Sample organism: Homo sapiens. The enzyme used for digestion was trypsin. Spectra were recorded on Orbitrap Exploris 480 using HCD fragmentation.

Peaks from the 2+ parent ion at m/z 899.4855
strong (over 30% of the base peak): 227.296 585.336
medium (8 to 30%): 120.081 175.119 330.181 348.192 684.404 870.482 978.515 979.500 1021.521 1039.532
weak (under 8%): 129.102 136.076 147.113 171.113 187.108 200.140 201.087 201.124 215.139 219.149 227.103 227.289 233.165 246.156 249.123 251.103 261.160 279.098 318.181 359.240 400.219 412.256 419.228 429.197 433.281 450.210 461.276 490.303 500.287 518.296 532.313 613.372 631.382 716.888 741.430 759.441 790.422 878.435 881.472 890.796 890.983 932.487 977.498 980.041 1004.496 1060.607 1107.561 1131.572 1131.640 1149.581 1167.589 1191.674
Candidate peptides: none found
Neutral mass: 1796.956 Da